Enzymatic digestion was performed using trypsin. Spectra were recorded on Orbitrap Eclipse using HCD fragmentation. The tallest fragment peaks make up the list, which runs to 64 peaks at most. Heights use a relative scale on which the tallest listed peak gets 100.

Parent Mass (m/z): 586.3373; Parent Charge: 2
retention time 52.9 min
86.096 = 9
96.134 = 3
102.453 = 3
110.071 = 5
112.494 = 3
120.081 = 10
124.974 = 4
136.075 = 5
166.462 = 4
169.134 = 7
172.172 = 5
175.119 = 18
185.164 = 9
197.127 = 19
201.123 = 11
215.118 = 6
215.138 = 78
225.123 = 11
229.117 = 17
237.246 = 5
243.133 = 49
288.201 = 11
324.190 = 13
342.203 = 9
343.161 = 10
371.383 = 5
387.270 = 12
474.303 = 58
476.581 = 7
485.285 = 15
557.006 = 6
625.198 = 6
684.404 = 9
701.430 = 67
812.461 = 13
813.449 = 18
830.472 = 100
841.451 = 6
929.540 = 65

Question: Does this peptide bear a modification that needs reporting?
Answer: Modifications to report: none.

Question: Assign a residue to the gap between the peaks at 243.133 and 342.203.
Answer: Difference 99.070, in line with valine (V) (residue mass 99.068).

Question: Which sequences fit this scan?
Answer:
* ELVENLSVLR (prob. 0.99)

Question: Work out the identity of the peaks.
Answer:
  175.119 y1
  288.201 y2
  387.270 y3
  474.303 y4
  701.430 y6
  830.472 y7
  929.540 y8
  243.133 b2
  342.203 b3
  684.404 y6-NH3
  812.461 y7-H2O
  813.449 y7-NH3
  225.123 b2-H2O
  324.190 b3-H2O
  215.138 a2
  201.123 internal LS
  229.117 internal VE
  343.161 internal VEN
  86.096 imm(L/I)